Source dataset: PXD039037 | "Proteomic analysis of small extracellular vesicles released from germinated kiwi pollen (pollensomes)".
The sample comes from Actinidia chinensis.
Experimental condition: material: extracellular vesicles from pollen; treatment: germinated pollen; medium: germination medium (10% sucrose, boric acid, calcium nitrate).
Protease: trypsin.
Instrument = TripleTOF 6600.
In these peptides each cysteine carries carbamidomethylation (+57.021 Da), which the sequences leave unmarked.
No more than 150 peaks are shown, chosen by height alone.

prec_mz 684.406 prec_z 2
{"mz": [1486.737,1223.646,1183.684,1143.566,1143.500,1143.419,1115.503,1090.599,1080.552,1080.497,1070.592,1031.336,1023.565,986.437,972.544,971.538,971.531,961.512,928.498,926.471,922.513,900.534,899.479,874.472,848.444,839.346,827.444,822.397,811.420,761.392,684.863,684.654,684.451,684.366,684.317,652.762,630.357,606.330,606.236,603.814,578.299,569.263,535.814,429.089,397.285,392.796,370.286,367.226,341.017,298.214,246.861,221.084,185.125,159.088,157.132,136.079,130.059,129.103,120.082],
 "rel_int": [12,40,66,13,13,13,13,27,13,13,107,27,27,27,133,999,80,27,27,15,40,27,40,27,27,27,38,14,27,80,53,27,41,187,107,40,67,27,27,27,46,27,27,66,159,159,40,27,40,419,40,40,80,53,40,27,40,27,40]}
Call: ALIVPLMLSSAPR
Assignment confidence: 0.99
Next best: none
Modifications: none
Elemental formula: C62H110N16O16S
Theoretical neutral mass: 1366.8006 Da
Explained intensity: 29%
Bond coverage: 6 of 12
Residues the ladder does not order: A1-L2, L8-R13
Peak annotations: 630.357: y6 | 761.392: y7 | 874.472: y8 | 971.531: y9 | 1070.592: y10 | 535.814: y10(2+) | 1183.684: y11 | 185.125: b2 | 298.214: b3 | 397.285: b4 | 157.132: a2